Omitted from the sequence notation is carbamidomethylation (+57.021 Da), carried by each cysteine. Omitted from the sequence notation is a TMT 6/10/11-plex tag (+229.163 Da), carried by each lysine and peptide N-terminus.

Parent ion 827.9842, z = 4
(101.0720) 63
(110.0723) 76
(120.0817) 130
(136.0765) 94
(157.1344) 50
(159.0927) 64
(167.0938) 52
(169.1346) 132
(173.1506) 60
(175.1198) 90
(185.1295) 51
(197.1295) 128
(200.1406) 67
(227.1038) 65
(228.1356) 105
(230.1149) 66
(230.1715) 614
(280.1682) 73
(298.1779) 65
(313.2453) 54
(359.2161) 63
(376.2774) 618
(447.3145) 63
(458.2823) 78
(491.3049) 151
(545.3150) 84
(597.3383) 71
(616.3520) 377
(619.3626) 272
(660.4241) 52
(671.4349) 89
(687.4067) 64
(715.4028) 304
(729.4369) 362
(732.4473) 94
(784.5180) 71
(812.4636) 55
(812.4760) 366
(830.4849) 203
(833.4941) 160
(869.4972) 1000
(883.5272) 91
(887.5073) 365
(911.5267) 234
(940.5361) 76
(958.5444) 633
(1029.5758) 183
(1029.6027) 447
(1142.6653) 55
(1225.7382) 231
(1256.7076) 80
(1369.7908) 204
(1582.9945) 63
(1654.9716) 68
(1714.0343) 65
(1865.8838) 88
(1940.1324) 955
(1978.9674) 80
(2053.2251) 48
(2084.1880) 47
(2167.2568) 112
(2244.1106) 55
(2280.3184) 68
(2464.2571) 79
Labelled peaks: 376.2774 (y1 +K), 491.3049 (y2 +D), 619.3626 (y3 +Q), 732.4473 (y4 +I), 833.4941 (y5 +T), 1225.7382 (y9), 1582.9945 (y10 +K), 1714.0343 (y11 +M), 1940.1324 (y13 +PE), 2053.2251 (y14 +L), 2167.2568 (y15 +N), 359.2161 (b1 +E), 458.2823 (b2 +V), 545.3150 (b3 +S), 616.3520 (b4 +A), 729.4369 (b5 +L), 830.4849 (b6 +T), 887.5073 (b7 +G), 958.5444 (b8 +A), 1029.5758 (b9 +A), 1142.6653 (b10 +L), 1256.7076 (b11 +N), 1369.7908 (b12 +L), 2084.1880 (b16), 2280.3184 (b18 +PV), 812.4760 (b6-H2O), 869.4972 (b7-H2O), 940.5361 (b8-H2O), 1654.9716 (prec++), 157.1344 (int(AL-CO)), 169.1346 (int(PV-CO)), 185.1295 (int(AL)), 197.1295 (int(PV)), 200.1406 (int(LN-CO)), 227.1038 (int(PE)), 228.1356 (int(LN)), 230.1149 (int(TGA)), 280.1682 (int(PVT-H2O)), 298.1779 (int(PVT)), 715.4028 (int(PEMK)), 911.5267 (int(PEMKPV)), 101.0720 (immonium Q), 230.1715 (whole tag)
Rank 1: EVSALTGAALNLPEMKPVPVTIQDK
Confidence: confident, 99%
Calculated mass: 3307.9034 Da; Explained intensity: 83%; Backbone bonds with an ion: 21 of 24; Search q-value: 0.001; Protein: Phenylalanine--tRNA ligase beta subunit (pheT, Q0KBY8); Species: Cupriavidus necator; Precursor neutral mass: 3307.908 Da

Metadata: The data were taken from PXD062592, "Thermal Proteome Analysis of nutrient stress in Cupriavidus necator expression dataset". The material is from Cupriavidus necator H16. Conditions of this sample: strain: H16; material: cells. Digestion of the proteins employed trypsin. Analysis was carried out on Q Exactive. Processing: isotope clusters collapsed and converted to charge 1; other peaks left as measured.